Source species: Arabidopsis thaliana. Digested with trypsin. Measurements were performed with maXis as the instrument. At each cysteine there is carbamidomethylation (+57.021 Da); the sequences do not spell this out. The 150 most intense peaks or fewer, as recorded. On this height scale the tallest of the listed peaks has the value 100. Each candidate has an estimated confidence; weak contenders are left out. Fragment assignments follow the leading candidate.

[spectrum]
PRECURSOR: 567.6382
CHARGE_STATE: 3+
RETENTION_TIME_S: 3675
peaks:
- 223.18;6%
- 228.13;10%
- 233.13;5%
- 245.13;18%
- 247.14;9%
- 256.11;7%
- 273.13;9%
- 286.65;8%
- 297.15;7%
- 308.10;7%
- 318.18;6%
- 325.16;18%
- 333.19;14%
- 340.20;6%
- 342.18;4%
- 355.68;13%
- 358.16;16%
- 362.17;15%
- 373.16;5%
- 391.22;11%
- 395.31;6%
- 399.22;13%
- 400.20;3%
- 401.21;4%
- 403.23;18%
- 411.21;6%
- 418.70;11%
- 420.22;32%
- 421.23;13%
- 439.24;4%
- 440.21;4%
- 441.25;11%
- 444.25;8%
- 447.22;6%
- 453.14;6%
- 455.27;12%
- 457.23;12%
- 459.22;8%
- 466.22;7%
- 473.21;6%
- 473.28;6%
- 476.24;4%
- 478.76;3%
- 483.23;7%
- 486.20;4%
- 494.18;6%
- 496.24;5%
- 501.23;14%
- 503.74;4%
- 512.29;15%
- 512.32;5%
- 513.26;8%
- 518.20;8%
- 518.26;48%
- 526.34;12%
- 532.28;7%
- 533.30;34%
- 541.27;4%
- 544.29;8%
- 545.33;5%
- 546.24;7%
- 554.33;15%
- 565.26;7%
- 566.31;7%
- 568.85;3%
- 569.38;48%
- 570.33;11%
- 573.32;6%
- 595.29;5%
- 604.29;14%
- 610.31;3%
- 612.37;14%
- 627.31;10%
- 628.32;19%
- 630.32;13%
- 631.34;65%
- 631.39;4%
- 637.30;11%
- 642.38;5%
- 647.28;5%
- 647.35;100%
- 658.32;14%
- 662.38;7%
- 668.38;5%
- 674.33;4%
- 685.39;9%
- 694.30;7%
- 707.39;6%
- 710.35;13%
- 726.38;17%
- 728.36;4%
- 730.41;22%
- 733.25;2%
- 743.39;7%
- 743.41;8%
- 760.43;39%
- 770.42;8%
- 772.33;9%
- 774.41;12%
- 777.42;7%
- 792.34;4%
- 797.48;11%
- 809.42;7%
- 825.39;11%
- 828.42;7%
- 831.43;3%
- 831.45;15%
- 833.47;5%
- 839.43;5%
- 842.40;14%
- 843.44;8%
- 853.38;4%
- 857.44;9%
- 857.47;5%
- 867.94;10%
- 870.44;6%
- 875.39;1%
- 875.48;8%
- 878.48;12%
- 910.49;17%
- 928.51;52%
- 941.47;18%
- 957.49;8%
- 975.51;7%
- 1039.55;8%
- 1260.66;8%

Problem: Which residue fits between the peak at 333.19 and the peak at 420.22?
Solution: A difference of 87.03 is observed; it matches serine (S), residue mass 87.03.

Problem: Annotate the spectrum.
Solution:
y2 +WK: 333.19
y3 +S: 420.22
y4 +L: 533.30
y5 +N: 647.35
y6 +L: 760.43
y8 +TN: 975.51
y11 +IGD: 1260.66
b4: 441.25
b5 +I: 554.33
b7 +GD: 726.38
b9 +TN: 941.47
y5-NH3: 630.32
y6-NH3: 743.41
y7-NH3: 857.44
y8-H2O: 957.49
b8-H2O: 809.42
a5: 526.34
internal-FIG: 318.18
internal-PPF: 342.18
internal-PPFIG: 512.29
internal-PPFIGD: 627.31
y3 isotope: 421.23

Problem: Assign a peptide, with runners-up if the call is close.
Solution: VPPFIGDTNLNLSWK (99%)

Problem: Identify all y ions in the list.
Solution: y2, y3, y4, y5, y6, y8 and y11.

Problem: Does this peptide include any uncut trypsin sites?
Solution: The peptide contains none.